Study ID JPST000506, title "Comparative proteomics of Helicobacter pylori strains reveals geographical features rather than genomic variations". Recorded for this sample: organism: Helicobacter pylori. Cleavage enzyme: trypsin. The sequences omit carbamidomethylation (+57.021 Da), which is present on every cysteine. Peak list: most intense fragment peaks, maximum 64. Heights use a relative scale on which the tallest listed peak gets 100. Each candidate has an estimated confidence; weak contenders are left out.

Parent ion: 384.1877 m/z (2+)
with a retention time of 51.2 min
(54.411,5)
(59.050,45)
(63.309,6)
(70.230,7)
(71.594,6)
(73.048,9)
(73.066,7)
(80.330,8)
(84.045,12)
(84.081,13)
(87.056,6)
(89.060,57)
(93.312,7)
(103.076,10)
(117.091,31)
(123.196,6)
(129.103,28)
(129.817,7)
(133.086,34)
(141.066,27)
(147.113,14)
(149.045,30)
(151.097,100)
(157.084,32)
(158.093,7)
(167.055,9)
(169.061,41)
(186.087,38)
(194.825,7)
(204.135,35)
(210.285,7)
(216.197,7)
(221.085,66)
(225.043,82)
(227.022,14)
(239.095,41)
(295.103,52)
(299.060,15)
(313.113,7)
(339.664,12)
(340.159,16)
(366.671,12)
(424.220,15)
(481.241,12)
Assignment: ANTGGYGK - 0.99
Modifications: none; Calculated monoisotopic mass: 766.3610 Da; Mass error: -0.2 ppm; Matched intensity: 24%; Bond coverage: 5 of 7; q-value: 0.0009; Observed mass: 766.361 Da; Order not shown by the fragments: A1-N2, G5-Y6
Ions assigned: imm K-NH3 (84.081) | imm N (87.056) | y1-H2O (129.103) | y1 (147.113) | a2 (158.093) | b2-NH3 (169.061) | b2 (186.087) | y2 (204.135) | y7-H2O++ (339.664) | y7-NH3++ (340.159) | y4 (424.220) | y5 (481.241)